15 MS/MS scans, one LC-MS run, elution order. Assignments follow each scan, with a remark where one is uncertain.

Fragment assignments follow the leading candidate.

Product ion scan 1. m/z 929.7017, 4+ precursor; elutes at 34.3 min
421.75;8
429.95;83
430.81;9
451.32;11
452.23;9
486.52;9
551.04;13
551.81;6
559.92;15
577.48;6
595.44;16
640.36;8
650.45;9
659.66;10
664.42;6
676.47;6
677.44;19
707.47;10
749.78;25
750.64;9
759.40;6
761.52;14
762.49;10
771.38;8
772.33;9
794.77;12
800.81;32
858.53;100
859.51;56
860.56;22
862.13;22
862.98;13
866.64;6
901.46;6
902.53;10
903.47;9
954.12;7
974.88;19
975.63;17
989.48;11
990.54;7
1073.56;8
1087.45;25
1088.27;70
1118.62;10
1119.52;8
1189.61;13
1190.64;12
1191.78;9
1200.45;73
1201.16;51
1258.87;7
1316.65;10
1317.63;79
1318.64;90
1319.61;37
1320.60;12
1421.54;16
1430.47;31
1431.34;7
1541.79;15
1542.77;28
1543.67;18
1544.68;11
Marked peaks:
y3 +SNK[TMT6plex]: 577.48
y4 +S: 664.42
y5 +P: 761.52
y6 +P: 858.53
y6++: 429.95
y8 +SQ: 1073.56
y16++: 974.88
y18++ +PQ: 1087.45
y20++ +PQ: 1200.45
b6: 759.40
b8 +TE: 989.48
b9 +E: 1118.62
b9++: 559.92
b10 +A: 1189.61
b10++: 595.44
b11 +Q: 1317.63
b13 +PQ: 1542.77
y6 M+1: 859.51
b8 M+1: 990.54
b9 M+1: 1119.52
b10 M+1: 1190.64
b13 M+1: 1543.67
Suggested sequence: [TMT6plex]-DGGGENTEEAQPQPQPQPQPQ[Deamidated]AQSQPPSSNK[TMT6plex] (20%) / [TMT6plex]-DGGGENTEEAQPQPQPQPQPQAQ[Deamidated]SQPPSSNK[TMT6plex] (20%) / [TMT6plex]-DGGGENTEEAQPQPQPQ[Deamidated]PQPQAQSQPPSSNK[TMT6plex] (15%) / [TMT6plex]-DGGGENTEEAQPQ[Deamidated]PQPQPQPQAQSQPPSSNK[TMT6plex] (10%)
The doubt is over which residue is modified.

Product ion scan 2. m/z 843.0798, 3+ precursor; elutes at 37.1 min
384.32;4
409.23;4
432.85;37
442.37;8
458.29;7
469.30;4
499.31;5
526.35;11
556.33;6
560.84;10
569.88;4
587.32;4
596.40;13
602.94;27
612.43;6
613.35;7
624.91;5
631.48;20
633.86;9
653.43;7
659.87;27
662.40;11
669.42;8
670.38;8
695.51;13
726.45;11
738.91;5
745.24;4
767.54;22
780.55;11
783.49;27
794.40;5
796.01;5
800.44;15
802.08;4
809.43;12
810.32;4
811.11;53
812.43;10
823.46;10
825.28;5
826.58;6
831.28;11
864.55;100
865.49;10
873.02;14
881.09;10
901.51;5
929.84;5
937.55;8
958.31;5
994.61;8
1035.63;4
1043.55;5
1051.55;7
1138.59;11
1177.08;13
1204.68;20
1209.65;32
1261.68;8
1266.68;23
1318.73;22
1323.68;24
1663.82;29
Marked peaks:
y4: 442.37
y5 +G: 499.31
y6 +G: 556.33
y7 +G: 613.35
y10 +PPG: 864.55
y10++: 432.85
y13 +PS[Formyl]Q: 1204.68
y13++: 602.94
y14 +G: 1261.68
y14++: 631.48
y15 +G: 1318.73
y15++: 659.87
y16++ +A: 695.51
y17++ +S: 738.91
y19++ +GG: 796.01
y21++ +PG: 873.02
y22++ +G: 901.51
y26++: 1035.63
b4: 458.29
b6 +PG: 612.43
b7 +G: 669.42
b8 +G: 726.45
b9 +G: 783.49
b11 +PG: 937.55
b11++: 469.30
b12 +G: 994.61
b13 +G: 1051.55
b13++: 526.35
b14 +S: 1138.59
b14++: 569.88
b15 +A: 1209.65
b16 +G: 1266.68
b16++: 633.86
b17 +G: 1323.68
b17++: 662.40
b20 +PS[Formyl]Q: 1663.82
b21++ +P: 881.09
b26++: 1043.55
b29++ +PGI: 1177.08
b16-H2O++: 624.91
b20-H2O++: 823.46
y7-NH3 or b15-H2O++: 596.40
y9 or y18++: 767.54
y10 M+1: 865.49
Suggested sequence: [TMT6plex]-GGGGPGGGGPGGGSAGGPS[Formyl]QPPGGGGPGIR (85%)
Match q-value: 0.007

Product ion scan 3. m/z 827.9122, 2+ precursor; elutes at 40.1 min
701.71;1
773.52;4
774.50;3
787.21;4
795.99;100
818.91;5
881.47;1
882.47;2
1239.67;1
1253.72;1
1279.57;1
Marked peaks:
b8: 1279.57
precursor-H2O++: 818.91
Suggested sequence: [TMT6plex]-WN[Deamidated]QDTM[Oxidation]EQK[TMT6plex] (30%) / [TMT6plex]-WNQDTM[Oxidation]EQ[Deamidated]K[TMT6plex] (25%) / [TMT6plex]-WNQ[Deamidated]DTM[Oxidation]EQK[TMT6plex] (20%)
The doubt is over which residue is modified.

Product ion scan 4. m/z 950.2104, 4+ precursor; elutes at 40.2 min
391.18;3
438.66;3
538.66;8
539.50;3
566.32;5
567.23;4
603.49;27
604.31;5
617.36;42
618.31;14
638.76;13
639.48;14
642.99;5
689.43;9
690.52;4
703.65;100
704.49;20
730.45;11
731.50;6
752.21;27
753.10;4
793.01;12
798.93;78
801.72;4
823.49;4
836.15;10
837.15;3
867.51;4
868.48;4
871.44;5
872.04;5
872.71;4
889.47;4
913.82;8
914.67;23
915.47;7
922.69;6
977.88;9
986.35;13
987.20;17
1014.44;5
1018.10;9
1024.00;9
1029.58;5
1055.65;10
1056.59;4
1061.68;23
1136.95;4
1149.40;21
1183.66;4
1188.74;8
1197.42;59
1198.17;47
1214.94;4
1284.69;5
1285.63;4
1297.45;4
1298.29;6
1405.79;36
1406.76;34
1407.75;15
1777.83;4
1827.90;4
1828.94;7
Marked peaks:
y3 +SER: 391.18
y5 +PE: 617.36
y6 +L: 730.45
y7 +H: 867.51
y9 +TS: 1055.65
y10 +Q: 1183.66
y11 +T: 1284.69
y11++: 642.99
y14++ +TSE: 801.72
y16 +PQ[Deamidated]: 1827.90
y16++: 914.67
y22++: 1197.42
y24++ +AE: 1297.45
y28+++: 1018.10
b6++: 603.49
b7++ +A: 638.76
b8 +E: 1405.79
b8++: 703.65
b9++ +P: 752.21
b11++ +PA: 836.15
b12++ +A: 871.44
b14++ +TQ: 986.35
b25+++: 1061.68
y5 M+1: 618.31
y6 M+1: 731.50
y9 M+1: 1056.59
y11 M+1: 1285.63
b8 M+1: 1406.76
Suggested sequence: [TMT6plex]-K[TMT6plex]C[Carbamidomethyl]EAEEAEPPAATQPQ[Deamidated]TSETQTSHLPESER (45%) / [TMT6plex]-K[TMT6plex]C[Carbamidomethyl]EAEEAEPPAATQ[Deamidated]PQTSETQTSHLPESER (15%) / [TMT6plex]-K[TMT6plex]C[Carbamidomethyl]EAEEAEPPAATQPQTSETQ[Deamidated]TSHLPESER (10%)
The doubt is over which residue is modified.

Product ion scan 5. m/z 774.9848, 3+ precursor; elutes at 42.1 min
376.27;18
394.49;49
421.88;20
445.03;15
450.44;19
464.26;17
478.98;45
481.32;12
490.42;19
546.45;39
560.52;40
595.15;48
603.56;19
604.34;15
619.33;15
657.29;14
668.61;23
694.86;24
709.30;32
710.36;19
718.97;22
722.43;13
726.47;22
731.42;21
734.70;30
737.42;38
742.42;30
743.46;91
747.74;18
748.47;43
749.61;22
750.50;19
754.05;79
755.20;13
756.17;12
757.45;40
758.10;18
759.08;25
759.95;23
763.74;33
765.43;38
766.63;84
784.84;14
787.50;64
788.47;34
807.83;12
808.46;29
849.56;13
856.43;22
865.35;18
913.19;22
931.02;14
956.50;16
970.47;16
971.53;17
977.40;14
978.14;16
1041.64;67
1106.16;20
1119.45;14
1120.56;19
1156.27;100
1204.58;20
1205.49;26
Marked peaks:
y4: 464.26
y5 +M: 595.15
y6 +N: 709.30
y8 +NF: 970.47
y10 +SM[Oxidation]: 1204.58
b3 +[TMT6plex]-GGH: 481.32
b6++ +MDD: 421.88
b7++ +G: 450.44
b8 +G: 956.50
b8++: 478.98
b9 +Y: 1119.45
b9++: 560.52
b12++ +SM[Oxidation]N: 734.70
b13++ +F: 807.83
b14++ +N: 865.35
y7 or y15++: 856.43
y6 M+1: 710.36
Suggested sequence: [TMT6plex]-GGHMDDGGYSM[Oxidation]NFNMS[Formyl]SSR (30%) / [TMT6plex]-GGHMDDGGYSM[Oxidation]NFNMSSS[Formyl]R (30%) / [TMT6plex]-GGHMDDGGYSM[Oxidation]NFNMSS[Formyl]SR (30%)
The doubt is over which residue is modified.

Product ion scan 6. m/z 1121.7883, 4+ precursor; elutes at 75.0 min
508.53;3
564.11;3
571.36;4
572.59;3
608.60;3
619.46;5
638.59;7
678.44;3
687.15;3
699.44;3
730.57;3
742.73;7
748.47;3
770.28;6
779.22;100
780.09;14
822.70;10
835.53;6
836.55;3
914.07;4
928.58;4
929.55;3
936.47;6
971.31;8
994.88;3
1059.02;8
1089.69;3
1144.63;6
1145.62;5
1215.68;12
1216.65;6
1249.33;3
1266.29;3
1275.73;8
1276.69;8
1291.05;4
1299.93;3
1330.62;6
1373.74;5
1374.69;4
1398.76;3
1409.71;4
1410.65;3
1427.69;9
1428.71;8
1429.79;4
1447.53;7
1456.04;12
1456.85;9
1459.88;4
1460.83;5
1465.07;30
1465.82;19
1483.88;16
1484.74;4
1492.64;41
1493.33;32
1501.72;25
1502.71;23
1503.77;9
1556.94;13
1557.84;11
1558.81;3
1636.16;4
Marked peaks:
y3 +ENK[TMT6plex]: 619.46
y4 +E: 748.47
y5 +S: 835.53
y6 +T: 936.47
y9 +PEL: 1275.73
y9++: 638.59
y11 +PS: 1459.88
y12 +P: 1556.94
y12++: 779.22
y21++: 1266.29
y25++: 1492.64
b3 +[TMT6plex]-NVQ: 571.36
b4 +Q: 699.44
b6 +DN: 928.58
b8 +SE: 1144.63
b11 +AGT: 1373.74
b12 +Q: 1501.72
b21++: 1249.33
b25++: 1465.07
b25-H2O++: 1456.04
b9 or y20++: 1215.68
b6 M+1: 929.55
b8 M+1: 1145.62
y9 M+1: 1276.69
b11 M+1: 1374.69
b12 M+1: 1502.71
y12 M+1: 1557.84
Suggested sequence: [TMT6plex]-NVQQDNSEAGTQPQVQTDAQQTSQS[Formyl]PPSPELTSEENK[TMT6plex] (40%) / [TMT6plex]-NVQQDNSEAGTQPQVQTDAQQTS[Formyl]QSPPSPELTSEENK[TMT6plex] (30%) / [TMT6plex]-NVQQDNSEAGTQPQVQTDAQQT[Formyl]SQSPPSPELTSEENK[TMT6plex] (15%) / [TMT6plex]-NVQQDNSEAGTQPQVQT[Formyl]DAQQTSQSPPSPELTSEENK[TMT6plex] (5%)
The doubt is over which residue is modified.

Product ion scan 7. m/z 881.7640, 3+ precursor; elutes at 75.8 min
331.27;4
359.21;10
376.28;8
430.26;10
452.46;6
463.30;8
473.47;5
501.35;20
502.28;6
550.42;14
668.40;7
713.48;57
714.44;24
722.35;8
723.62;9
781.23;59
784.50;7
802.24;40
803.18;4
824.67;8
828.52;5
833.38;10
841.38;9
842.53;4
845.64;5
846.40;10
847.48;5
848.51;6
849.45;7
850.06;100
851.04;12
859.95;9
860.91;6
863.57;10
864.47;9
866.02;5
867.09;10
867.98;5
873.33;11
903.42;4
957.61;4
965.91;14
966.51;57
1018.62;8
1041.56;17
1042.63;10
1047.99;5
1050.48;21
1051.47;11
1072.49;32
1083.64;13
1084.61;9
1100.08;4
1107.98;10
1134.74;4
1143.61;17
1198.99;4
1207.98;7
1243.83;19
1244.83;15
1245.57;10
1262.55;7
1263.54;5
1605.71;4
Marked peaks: no ion series assigned
Suggested sequence: none found

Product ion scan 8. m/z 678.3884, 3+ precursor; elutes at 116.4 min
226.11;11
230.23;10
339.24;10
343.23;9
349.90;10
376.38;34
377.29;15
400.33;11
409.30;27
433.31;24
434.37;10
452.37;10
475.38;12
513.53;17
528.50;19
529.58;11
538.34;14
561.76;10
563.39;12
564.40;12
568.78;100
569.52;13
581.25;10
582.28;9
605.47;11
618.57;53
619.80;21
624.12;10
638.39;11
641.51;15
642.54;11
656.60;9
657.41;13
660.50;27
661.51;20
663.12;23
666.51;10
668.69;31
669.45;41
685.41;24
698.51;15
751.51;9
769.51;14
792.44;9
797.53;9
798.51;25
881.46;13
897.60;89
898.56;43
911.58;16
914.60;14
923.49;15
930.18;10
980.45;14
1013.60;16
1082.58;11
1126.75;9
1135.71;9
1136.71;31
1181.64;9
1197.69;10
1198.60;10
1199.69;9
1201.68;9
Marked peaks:
y3 +PHR: 409.30
y4 +Q[Deamidated]: 538.34
y5 +F: 685.41
y5++: 343.23
y6 +I: 798.51
y7 +L: 911.58
y9 +PQ: 1136.71
y9++: 568.78
y11++ +AQ: 668.69
b3 +[TMT6plex]-QGI: 528.50
b4 +L: 641.51
b5 +G: 698.51
b6 +A: 769.51
b7 +Q: 897.60
b10++ +PQL: 618.57
b15++: 930.18
b6-H2O: 751.51
b7 M+1: 898.56
Suggested sequence: [TMT6plex]-QGILGAQPQLIFQ[Deamidated]PHR (98%)
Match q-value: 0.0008

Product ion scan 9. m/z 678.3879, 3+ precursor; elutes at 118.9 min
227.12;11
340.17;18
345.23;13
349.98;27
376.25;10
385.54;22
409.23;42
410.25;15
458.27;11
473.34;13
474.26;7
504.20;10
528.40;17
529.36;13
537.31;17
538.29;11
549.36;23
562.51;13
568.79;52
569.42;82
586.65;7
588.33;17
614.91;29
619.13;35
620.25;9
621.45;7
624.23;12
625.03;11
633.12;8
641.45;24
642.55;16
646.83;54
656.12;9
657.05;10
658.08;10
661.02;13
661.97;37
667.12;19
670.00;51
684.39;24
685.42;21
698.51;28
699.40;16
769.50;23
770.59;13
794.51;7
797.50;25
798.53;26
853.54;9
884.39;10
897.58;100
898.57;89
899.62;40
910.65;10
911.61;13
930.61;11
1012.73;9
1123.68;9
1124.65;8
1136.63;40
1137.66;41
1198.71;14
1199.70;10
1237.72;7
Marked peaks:
y3 +PHR: 409.23
y4 +Q: 537.31
y5 +F: 684.39
y6 +I: 797.50
y7 +L: 910.65
y9 +PQ[Deamidated]: 1136.63
y9++: 568.79
y10++ +Q: 633.12
b3 +[TMT6plex]-QGI: 528.40
b4 +L: 641.45
b5 +G: 698.51
b6 +A: 769.50
b7 +Q: 897.58
b9 +PQ[Deamidated]: 1123.68
b9++: 562.51
b10++ +L: 619.13
y3 M+1: 410.25
b5 M+1: 699.40
b6 M+1: 770.59
b9 M+1: 1124.65
Suggested sequence: [TMT6plex]-QGILGAQPQ[Deamidated]LIFQPHR (95%)
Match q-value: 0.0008

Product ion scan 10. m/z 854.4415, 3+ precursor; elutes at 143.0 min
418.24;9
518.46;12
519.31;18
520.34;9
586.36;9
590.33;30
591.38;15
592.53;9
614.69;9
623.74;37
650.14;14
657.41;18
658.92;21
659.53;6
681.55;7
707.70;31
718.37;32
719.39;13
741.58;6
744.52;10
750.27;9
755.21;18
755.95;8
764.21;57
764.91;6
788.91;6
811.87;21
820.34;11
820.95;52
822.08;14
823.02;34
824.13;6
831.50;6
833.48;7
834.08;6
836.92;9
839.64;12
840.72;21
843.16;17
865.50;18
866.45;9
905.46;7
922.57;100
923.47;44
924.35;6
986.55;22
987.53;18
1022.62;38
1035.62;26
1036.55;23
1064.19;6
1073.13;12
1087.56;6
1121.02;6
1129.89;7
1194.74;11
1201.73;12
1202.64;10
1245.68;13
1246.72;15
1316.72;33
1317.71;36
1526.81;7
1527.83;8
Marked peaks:
y3 +NER: 418.24
y4 +T: 519.31
y5 +A: 590.33
y6 +Q: 718.37
y7 +F: 865.50
y9 +LG: 1035.62
y9++: 518.46
y11 +PI: 1245.68
y11++: 623.74
b3 +[TMT6plex]-Q[Deamidated]QV: 586.36
b4 +A: 657.41
b5 +S: 744.52
b7 +LE: 986.55
b8 +T: 1087.56
b9 +N: 1201.73
b10 +D: 1316.72
b10++: 658.92
b11++ +P: 707.70
b12 +I: 1526.81
b12++: 764.21
b19++: 1129.89
y8-NH3: 905.46
b10-H2O++: 650.14
b12-H2O++: 755.21
y8 or b15++: 922.57
y5 M+1: 591.38
y6 M+1: 719.39
y7 M+1: 866.45
b9 M+1: 1202.64
b12 M+1: 1527.83
Suggested sequence: [TMT6plex]-Q[Deamidated]QVASLETNDPILGFQATNER (60%) / [TMT6plex]-QQ[Deamidated]VASLETNDPILGFQATNER (35%)
The doubt is over which residue is modified.

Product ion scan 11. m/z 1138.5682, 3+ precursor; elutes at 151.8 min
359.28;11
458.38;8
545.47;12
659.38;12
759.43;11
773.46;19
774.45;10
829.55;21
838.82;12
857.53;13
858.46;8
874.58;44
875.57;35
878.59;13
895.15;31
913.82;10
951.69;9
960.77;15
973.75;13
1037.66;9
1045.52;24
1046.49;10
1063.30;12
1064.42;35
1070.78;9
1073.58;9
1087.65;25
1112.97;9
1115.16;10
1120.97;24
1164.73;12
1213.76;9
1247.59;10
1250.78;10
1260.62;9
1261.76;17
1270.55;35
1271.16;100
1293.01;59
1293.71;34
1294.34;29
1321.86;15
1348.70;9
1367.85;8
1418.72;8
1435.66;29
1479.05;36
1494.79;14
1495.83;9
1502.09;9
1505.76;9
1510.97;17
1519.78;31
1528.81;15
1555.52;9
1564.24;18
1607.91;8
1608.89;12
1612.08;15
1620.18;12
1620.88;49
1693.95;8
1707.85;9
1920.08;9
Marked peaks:
y3 +ALR: 359.28
y4 +V: 458.38
y5 +S: 545.47
y7 +NN: 773.46
y8 +T: 874.58
y9 +V: 973.75
y10 +N: 1087.65
y11 +Y: 1250.78
y13 +S[Formyl]E: 1494.79
y14 +L: 1607.91
b8: 1045.52
b10 +TN: 1260.62
b12 +SA: 1418.72
b13 +S: 1505.76
b15 +ST: 1693.95
b17 +LL: 1920.08
b17++: 960.77
b25++: 1435.66
b26++ +S: 1479.05
b28++ +VA: 1564.24
b29++ +L: 1620.18
b16-H2O++: 895.15
b17-H2O++: 951.69
b19-H2O++: 1073.58
y6 or b4: 659.38
y8-NH3 or b6-H2O: 857.53
y24++ or b22++: 1270.55
y7 M+1: 774.45
b8 M+1: 1046.49
y13 M+1: 1495.83
Suggested sequence: [TMT6plex]-QTAEESGITNSASSTLLS[Formyl]EYNVTNNSVALR (85%)
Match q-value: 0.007

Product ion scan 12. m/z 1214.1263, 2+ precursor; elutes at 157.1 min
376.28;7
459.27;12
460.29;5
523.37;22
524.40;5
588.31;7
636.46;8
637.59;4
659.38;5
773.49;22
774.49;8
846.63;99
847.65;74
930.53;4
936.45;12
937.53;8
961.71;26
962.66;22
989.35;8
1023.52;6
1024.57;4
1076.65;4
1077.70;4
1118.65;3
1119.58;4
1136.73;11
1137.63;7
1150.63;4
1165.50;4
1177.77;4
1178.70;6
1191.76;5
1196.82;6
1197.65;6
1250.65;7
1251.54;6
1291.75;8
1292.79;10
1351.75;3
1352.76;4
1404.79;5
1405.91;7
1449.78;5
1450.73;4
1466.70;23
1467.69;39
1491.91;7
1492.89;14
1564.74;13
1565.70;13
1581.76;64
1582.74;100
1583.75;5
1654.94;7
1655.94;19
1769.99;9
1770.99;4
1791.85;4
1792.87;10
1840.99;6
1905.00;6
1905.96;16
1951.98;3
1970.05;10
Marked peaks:
y1 +K[TMT6plex]: 376.28
y2 +F: 523.37
y3 +I: 636.46
y5 +PL: 846.63
y6 +D: 961.71
y7 +D: 1076.65
y8 +T: 1177.77
y9 +N: 1291.75
y10 +L: 1404.79
y11 +S: 1491.91
y12 +Y: 1654.94
b2 +[TMT6plex]-ND: 459.27
b3 +Q[Deamidated]: 588.31
b4 +A: 659.38
b5 +N: 773.49
b6 +Y: 936.45
b7 +S: 1023.52
b8 +L: 1136.73
b9 +N: 1250.65
b10 +T: 1351.75
b11 +D: 1466.70
b12 +D: 1581.76
b14 +PL: 1791.85
b15 +I: 1905.00
y15-NH3: 1951.98
b8-H2O: 1118.65
b8-NH3: 1119.58
b11-NH3: 1449.78
b12-NH3: 1564.74
b2 M+1: 460.29
y2 M+1: 524.40
y3 M+1: 637.59
b5 M+1: 774.49
b6 M+1: 937.53
b7 M+1: 1024.57
b8 M+1: 1137.63
b9 M+1: 1251.54
b11-NH3 M+1: 1450.73
b12-NH3 M+1: 1565.70
Suggested sequence: [TMT6plex]-NDQ[Deamidated]ANYSLNTDDPLIFK[TMT6plex] (50%) / [TMT6plex]-NDQAN[Deamidated]YSLNTDDPLIFK[TMT6plex] (25%) / [TMT6plex]-N[Deamidated]DQANYSLNTDDPLIFK[TMT6plex] (20%)
The doubt is over which residue is modified.

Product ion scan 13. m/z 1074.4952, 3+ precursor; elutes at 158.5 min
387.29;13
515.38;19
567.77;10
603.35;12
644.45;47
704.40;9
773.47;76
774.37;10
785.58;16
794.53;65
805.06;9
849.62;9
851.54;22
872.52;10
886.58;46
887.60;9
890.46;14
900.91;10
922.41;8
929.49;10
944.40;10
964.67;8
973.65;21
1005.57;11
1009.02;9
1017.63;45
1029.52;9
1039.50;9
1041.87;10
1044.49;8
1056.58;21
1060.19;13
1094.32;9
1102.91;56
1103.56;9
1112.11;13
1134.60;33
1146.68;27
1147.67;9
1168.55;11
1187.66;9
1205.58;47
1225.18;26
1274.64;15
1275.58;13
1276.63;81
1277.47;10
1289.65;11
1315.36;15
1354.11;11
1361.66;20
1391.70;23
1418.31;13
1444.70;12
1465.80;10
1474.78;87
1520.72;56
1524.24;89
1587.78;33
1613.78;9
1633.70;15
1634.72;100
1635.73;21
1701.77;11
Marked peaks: no ion series assigned
Suggested sequence: no peptide assigned

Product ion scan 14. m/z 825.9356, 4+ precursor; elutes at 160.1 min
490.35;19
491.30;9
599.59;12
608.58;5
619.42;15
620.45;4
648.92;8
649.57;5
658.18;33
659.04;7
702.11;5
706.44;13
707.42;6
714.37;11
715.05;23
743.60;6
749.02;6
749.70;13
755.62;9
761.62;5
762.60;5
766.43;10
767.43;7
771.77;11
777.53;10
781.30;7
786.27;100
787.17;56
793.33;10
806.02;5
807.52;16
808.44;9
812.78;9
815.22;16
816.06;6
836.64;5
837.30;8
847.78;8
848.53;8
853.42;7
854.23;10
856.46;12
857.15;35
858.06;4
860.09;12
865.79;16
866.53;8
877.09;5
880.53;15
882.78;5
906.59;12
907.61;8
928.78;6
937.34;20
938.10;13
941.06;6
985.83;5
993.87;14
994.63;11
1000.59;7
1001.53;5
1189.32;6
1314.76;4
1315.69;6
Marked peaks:
y2 +NK[TMT6plex]: 490.35
y4 +SE: 706.44
y5 +T: 807.52
y6 +V: 906.59
y11++: 702.11
y13++ +PA: 786.27
y14++ +T: 836.64
y16++ +NS: 937.34
y17++ +I: 993.87
b6: 766.43
b7 +S: 853.42
b8 +F: 1000.59
b12: 1314.76
b12++: 658.18
b14++ +IN: 771.77
b15++ +S: 815.22
b16++ +T: 865.79
b14-H2O++: 762.60
b15-H2O++: 806.02
b16-H2O++: 856.46
y3 or b5: 619.42
y4 M+1: 707.42
y5 M+1: 808.44
y6 M+1: 907.61
b8 M+1: 1001.53
Suggested sequence: [TMT6plex]-SSSAGFSFGTGVINSTPAPANTIVTSENK[TMT6plex] as its M+1 isotope (95%)
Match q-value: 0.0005

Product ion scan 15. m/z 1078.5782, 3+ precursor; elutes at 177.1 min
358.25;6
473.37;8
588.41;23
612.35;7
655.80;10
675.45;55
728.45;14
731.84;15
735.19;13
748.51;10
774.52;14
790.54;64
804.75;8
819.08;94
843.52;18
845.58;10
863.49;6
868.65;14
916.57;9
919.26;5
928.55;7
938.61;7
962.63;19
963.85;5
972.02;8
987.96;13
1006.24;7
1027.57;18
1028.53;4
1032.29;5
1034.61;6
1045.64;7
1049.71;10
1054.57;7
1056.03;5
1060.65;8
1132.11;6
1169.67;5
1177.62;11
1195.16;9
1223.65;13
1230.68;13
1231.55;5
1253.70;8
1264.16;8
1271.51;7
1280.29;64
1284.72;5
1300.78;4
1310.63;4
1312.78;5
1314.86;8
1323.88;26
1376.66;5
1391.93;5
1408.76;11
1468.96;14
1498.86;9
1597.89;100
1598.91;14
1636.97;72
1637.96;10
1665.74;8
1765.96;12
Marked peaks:
y3 +PS[Formyl]K[TMT6plex]: 588.41
y4 +S: 675.45
y5 +V: 774.52
y6 +A: 845.58
y7 +A: 916.57
y11: 1284.72
y13 +PS: 1468.96
y13++: 735.19
y15 +PA: 1636.97
y15++: 819.08
y16++ +V: 868.65
y17++ +T: 919.26
y18++ +S: 962.63
y19++ +S: 1006.24
y24++: 1253.70
b1 +[TMT6plex]-Q: 358.25
b4 +PSW: 728.45
b5 +D: 843.52
b7 +PS: 1027.57
b9 +PV: 1223.65
b9++: 612.35
b10 +S: 1310.63
b12 +ST: 1498.86
b13 +V: 1597.89
b15 +PA: 1765.96
b22++: 1195.16
b23++ +A: 1230.68
b24++ +V: 1280.29
b25++ +S: 1323.88
y2-H2O: 473.37
y10-H2O: 1169.67
b25-H2O++: 1314.86
b7 M+1: 1028.53
b13 M+1: 1598.91
y15 M+1: 1637.96
Suggested sequence: [TMT6plex]-QPSWDPSPVSSTVPAPSPLSAAAVSPS[Formyl]K[TMT6plex] (90%)
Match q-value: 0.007

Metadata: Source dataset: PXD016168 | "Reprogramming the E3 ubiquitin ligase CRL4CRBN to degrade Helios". The origin of the sample is Homo sapiens. Experimental condition: run type: fraction series; strain: Jurkat; material: cells; health: T-cell acute lymphoblastic leukemia cell line; time: 4 hours; tmt channels: vehicle (DMSO) x3, ALV1 1 µM, ALV2 1 µM; fraction: 23. Protein digestion was performed with trypsin. Fragmentation by CID; spectra measured on Orbitrap Fusion Lumos. MS2 resolution: low (0.5 m/z tolerance).